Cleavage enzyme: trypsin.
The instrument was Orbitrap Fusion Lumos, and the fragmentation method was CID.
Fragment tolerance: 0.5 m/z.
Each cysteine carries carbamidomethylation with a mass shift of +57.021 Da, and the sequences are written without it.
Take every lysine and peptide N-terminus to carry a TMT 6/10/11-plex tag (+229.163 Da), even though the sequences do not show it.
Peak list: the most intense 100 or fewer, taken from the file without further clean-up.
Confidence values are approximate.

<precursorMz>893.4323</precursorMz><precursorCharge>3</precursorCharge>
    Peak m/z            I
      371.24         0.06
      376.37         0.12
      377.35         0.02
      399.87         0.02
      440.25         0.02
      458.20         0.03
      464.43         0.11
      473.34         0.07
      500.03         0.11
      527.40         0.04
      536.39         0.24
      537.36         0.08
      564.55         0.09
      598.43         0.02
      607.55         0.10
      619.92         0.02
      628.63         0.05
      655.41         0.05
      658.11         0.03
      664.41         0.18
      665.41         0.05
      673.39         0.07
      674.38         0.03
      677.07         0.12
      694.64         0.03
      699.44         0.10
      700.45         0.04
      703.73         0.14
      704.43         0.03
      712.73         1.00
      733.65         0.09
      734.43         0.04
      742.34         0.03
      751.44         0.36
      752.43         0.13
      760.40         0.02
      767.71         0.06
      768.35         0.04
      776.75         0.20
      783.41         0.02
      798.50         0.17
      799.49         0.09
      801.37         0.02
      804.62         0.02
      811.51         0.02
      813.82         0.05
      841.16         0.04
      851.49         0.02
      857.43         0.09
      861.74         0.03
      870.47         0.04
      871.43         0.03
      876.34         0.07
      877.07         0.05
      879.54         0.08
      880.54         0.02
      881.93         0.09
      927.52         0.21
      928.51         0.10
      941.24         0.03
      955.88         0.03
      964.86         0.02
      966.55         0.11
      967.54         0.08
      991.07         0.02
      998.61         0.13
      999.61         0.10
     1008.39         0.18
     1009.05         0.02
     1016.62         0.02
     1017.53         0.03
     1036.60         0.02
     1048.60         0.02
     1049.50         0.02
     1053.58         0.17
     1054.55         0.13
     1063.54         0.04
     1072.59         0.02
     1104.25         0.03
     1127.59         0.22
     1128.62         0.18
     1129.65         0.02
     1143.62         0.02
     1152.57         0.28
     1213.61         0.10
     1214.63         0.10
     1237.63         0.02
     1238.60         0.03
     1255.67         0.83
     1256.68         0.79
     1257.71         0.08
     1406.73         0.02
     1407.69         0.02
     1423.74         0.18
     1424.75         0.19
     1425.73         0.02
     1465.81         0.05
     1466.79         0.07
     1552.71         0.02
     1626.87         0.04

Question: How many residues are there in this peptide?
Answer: Length: 19 residues.

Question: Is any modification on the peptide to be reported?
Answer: Nope.

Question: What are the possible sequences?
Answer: NEPEVEAEQPLCSSQSQCK, 0.99

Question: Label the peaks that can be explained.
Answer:
y1 376.37
y1+i 377.35
y5²⁺ 440.25
b6²⁺ 464.43
b2 473.34
b7²⁺ 500.03
y7²⁺ 527.40
y2 536.39
y2+i 537.36
b8²⁺ 564.55
y8²⁺ 607.55
y3 664.41
y3+i 665.41
b10²⁺ 677.07
b4 699.44
b4+i 700.45
y10²⁺ 712.73
b11²⁺ 733.65
y4 751.44
y4+i 752.43
y11²⁺ 776.75
b5 798.50
b5+i 799.49
y12²⁺ 841.16
y5 879.54
y5+i 880.54
b6 927.52
b6+i 928.51
y14²⁺ 941.24
y6 966.55
y6+i 967.54
b7 998.61
b7+i 999.61
b16²⁺ 1008.39
y7-NH3 1036.60
y7 1053.58
y7+i 1054.55
b8 1127.59
b8+i 1128.62
y8 1213.61
b9-H2O 1237.63
b9-NH3 1238.60
b9 1255.67
b9+i 1256.68
y10-NH3 1406.73
y10-NH3+i 1407.69
y10 1423.74
y10+i 1424.75
b11 1465.81

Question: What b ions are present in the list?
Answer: b2, b4, b5, b6, b7, b8, b9, b10, b11 and b16.